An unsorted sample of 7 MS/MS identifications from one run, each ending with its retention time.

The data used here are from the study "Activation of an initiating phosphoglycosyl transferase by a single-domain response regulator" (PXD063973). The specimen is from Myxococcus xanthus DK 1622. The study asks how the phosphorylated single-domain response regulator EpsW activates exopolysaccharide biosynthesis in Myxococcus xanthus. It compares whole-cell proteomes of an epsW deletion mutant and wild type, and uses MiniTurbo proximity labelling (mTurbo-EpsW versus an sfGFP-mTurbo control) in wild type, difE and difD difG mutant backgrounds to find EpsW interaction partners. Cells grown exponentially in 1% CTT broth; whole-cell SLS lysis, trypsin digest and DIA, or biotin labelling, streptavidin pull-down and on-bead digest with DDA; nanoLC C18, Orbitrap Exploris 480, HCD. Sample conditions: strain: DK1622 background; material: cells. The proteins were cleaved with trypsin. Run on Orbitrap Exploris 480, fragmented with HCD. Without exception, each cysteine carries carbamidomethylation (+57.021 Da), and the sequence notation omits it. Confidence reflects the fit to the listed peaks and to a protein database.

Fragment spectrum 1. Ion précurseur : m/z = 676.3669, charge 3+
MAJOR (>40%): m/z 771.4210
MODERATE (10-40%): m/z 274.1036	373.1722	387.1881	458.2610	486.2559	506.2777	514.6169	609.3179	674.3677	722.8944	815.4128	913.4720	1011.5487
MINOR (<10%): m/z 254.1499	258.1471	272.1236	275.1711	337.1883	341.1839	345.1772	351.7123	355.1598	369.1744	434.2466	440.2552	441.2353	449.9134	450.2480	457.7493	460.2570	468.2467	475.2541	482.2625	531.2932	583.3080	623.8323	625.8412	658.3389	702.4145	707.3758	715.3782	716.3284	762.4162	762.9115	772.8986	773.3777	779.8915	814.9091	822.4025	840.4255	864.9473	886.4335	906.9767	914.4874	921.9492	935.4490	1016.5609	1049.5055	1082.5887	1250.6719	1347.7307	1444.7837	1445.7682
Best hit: LTGDVPPPPAAPPDVKAEQK, confident
Annotation: 254.1499: b3-H2O | 258.1471: y2-NH3 | 272.1236: int(GDV) | 274.1036: int(TGD) | 275.1711: y2 | 337.1883: int(PPAA) | 351.7123: y6++ | 369.1744: b4-H2O | 373.1722: int(TGDV) | 387.1881: b4 | 457.7493: y8++ | 458.2610: a5 | 460.2570: int(PPPPA) | 468.2467: b5-H2O | 475.2541: y4 | 486.2559: b5 | 506.2777: y9++ | 531.2932: int(PPPPAA) | 583.3080: b6 | 625.8412: y12++ | 674.3677: y13++ | 702.4145: y6 | 722.8944: y14++ | 762.4162: y15-H2O++ | 762.9115: y15-NH3++ | 771.4210: y15++ | 906.9767: y18++ | 914.4874: y8 | 1011.5487: y9 | 1082.5887: y10 | 1250.6719: y12 | 1347.7307: y13 | 1444.7837: y14
tR = 18.7 min

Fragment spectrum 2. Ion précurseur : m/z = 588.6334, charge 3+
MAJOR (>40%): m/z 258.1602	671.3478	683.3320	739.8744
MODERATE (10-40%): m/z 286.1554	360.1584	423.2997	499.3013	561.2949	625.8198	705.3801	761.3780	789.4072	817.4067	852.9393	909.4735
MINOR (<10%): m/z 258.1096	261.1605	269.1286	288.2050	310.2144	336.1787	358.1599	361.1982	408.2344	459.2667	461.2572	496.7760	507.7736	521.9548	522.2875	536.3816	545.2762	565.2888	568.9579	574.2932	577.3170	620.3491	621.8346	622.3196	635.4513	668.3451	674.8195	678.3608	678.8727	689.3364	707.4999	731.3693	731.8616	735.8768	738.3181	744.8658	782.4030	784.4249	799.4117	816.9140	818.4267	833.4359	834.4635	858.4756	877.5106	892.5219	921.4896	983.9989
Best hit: WVLDEEAAQPFFRR, confident
Annotation: 258.1602: a2 | 286.1554: b2 | 358.1599: int(LDE) | 461.2572: y7++ | 496.7760: y8++ | 561.2949: y9++ | 625.8198: y10++ | 674.8195: y11-NH3++ | 683.3320: y11++ | 705.3801: y5-NH3 | 739.8744: y12++ | 789.4072: y13++ | 833.4359: y6-NH3
tR = 30.0 min

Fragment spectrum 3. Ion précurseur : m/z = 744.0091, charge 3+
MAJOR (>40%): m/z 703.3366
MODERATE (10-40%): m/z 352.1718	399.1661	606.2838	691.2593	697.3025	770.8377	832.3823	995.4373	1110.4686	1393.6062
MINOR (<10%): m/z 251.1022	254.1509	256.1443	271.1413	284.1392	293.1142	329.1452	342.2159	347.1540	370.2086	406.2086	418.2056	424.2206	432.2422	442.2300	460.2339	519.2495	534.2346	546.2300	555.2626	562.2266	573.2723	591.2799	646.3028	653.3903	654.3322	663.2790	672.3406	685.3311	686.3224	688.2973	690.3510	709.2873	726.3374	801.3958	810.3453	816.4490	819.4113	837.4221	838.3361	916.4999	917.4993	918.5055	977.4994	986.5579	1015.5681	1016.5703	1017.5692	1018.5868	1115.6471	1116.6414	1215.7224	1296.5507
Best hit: STASLMVFPWDYEPSTGDAR, confident
Annotation: 256.1443: int(PW-CO) | 284.1392: int(PW) | 293.1142: int(YE) | 329.1452: b4-H2O | 347.1540: b4 | 352.1718: y7++ | 399.1661: int(PWD) | 418.2056: y4 | 432.2422: a5 | 442.2300: b5-H2O | 460.2339: b5 | 519.2495: y5 | 562.2266: int(PWDY) | 573.2723: b6-H2O | 591.2799: b6 | 606.2838: y6 | 672.3406: b7-H2O | 685.3311: y7-H2O | 686.3224: y7-NH3 | 688.2973: y12-H2O++ | 690.3510: b7 | 697.3025: y12++ | 703.3366: y7 | 770.8377: y13++ | 819.4113: b8-H2O | 832.3823: y8 | 837.4221: b8 | 995.4373: y9 | 1110.4686: y10 | 1296.5507: y11 | 1393.6062: y12
tR = 37.4 min

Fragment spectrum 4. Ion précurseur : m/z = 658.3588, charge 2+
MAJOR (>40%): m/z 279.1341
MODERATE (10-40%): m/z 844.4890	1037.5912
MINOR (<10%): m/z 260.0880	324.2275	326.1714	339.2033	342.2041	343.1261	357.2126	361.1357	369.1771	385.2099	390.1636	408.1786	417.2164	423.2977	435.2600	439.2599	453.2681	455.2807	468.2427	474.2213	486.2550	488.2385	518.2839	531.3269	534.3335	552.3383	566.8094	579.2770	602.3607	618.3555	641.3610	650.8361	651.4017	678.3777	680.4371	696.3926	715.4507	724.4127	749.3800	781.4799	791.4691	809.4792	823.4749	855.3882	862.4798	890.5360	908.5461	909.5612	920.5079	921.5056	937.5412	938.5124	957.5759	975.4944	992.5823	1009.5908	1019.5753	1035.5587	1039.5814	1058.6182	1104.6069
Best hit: EKVEPLLVEPY, confident
Annotation: 279.1341: y2 | 324.2275: int(PLL) | 326.1714: int(VEP) | 339.2033: b3-H2O | 342.2041: int(LVE) | 357.2126: b3 | 390.1636: y3-H2O | 408.1786: y3 | 423.2977: int(PLLV) | 453.2681: int(EPLL) | 468.2427: b4-H2O | 486.2550: b4 | 552.3383: int(PLLVE) | 678.3777: b6-H2O | 696.3926: b6 | 781.4799: a7 | 791.4691: b7-H2O | 809.4792: b7 | 890.5360: b8-H2O | 908.5461: b8 | 1009.5908: a9 | 1019.5753: b9-H2O | 1037.5912: b9
tR = 28.5 min

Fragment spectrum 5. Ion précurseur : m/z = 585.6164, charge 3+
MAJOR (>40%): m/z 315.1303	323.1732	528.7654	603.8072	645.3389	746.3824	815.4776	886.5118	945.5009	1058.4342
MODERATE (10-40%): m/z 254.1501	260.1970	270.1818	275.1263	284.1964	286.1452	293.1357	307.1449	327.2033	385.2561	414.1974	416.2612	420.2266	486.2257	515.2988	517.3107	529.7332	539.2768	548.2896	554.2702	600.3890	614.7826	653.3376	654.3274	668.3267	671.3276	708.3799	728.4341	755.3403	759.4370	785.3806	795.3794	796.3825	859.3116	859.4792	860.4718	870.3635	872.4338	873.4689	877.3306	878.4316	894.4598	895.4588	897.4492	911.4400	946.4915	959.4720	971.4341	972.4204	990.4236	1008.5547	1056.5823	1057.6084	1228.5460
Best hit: DAQVLGLSTDSEFVHH, confident
Annotation: 275.1263: y2-H2O | 293.1357: y2 | 315.1303: b3 | 414.1974: b4 | 529.7332: y9++ | 539.2768: y4 | 614.7826: y11++ | 668.3267: y5 | 671.3276: y12++ | 755.3403: y6 | 870.3635: y7 | 971.4341: y8 | 1058.4342: y9 | 1228.5460: y11
tR = 25.6 min

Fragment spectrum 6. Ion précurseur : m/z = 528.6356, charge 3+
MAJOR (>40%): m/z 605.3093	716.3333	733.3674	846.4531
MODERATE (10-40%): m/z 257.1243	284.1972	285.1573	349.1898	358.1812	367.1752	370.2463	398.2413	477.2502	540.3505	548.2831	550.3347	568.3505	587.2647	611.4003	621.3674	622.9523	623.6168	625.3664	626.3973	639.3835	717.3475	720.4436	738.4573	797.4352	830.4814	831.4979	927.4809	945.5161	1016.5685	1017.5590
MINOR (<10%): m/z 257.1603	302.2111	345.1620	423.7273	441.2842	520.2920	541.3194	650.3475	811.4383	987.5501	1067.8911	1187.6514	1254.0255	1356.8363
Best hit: GLGGIGLAVIQGAQMAK, confident
Annotation: 257.1243: int(QGA) | 257.1603: a4 | 284.1972: int(IGL) | 285.1573: b4 | 349.1898: y3 | 370.2463: a5 | 398.2413: b5 | 423.7273: y8++ | 477.2502: y4 | 540.3505: a7 | 548.2831: y5 | 550.3347: b7-H2O | 568.3505: b7 | 605.3093: y6 | 621.3674: b8-H2O | 639.3835: b8 | 716.3333: y7-NH3 | 720.4436: b9-H2O | 733.3674: y7 | 738.4573: b9 | 846.4531: y8 | 945.5161: y9 | 1016.5685: y10
tR = 33.6 min

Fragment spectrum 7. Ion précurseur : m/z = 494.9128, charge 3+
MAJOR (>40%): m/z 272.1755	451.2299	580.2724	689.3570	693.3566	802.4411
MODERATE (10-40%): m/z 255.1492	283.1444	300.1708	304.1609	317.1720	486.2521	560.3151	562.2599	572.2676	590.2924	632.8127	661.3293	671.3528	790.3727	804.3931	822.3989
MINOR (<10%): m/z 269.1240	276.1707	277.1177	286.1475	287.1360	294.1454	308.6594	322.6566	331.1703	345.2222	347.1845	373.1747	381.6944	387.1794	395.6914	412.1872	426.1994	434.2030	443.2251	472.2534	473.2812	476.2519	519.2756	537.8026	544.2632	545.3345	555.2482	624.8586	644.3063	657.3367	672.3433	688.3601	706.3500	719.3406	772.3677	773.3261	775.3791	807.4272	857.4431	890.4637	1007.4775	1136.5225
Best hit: AFKENAELEFER, confident
Annotation: 276.1707: int(FK) | 277.1177: int(EF) | 286.1475: y2-H2O | 287.1360: y2-NH3 | 304.1609: y2 | 322.6566: b6-NH3++ | 331.1703: b6++ | 347.1845: y5++ | 387.1794: b7-NH3++ | 395.6914: b7++ | 434.2030: y3-NH3 | 443.2251: b8-H2O++ | 451.2299: y3 | 476.2519: b4 | 562.2599: y4-H2O | 580.2724: y4 | 590.2924: b5 | 632.8127: y10++ | 644.3063: b6-NH3 | 661.3293: b6 | 693.3566: y5 | 706.3500: y11++ | 772.3677: b7-H2O | 790.3727: b7 | 804.3931: y6-H2O | 822.3989: y6 | 1007.4775: y8 | 1136.5225: y9
tR = 19.7 min